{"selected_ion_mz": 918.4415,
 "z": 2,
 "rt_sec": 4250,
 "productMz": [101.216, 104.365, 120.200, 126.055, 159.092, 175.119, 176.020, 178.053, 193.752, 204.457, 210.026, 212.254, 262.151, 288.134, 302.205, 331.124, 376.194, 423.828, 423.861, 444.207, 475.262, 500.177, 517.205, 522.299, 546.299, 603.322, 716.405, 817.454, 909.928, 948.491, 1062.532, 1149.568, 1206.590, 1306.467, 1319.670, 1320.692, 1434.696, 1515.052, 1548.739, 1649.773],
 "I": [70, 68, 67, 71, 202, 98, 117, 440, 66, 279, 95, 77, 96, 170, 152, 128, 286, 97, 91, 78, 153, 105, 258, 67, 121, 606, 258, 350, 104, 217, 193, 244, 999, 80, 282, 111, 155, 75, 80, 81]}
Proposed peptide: WTNDLGSNMTIGAVNSR (firm)
Mods: none | Precursor mass error: +2.9 ppm | Share of listed intensity explained: 71% | Backbone bonds with an ion: 15 of 16 | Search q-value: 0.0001 | Protein match: Avidin (AVD, P02701) | Measured neutral mass: 1834.868 Da | Stretches of unproven order: W1-T2
Peak assignments: y1 +R at 175.119; y2 +S at 262.151; y3 +N at 376.194; y4 +V at 475.262; y5 +A at 546.299; y6 +G at 603.322; y7 +I at 716.405; y8 +T at 817.454; y9 +M at 948.491; y10 +N at 1062.532; y11 +S at 1149.568; y12 +G at 1206.590; y13 +L at 1319.670; y14 +D at 1434.696; y15 +N at 1548.739; b2 +WT at 288.134; b4 +ND at 517.205; b4-NH3 at 500.177; parent-NH3++ at 909.928; TND internal at 331.124; TNDL internal at 444.207; immonium W at 159.092

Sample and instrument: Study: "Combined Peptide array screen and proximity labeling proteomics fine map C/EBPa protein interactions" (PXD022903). Organism of origin: Homo sapiens. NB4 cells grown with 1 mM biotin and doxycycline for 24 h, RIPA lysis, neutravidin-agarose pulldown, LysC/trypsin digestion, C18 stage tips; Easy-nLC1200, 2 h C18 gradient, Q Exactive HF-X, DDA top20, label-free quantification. Sample details: strain: NB4; material: cells; extract: neutravidin pulldown of biotinylated proteins; method: BioID, label-free DDA, Q Exactive HF-X. Protease used: trypsin. The technique used to fragment the peptides was HCD.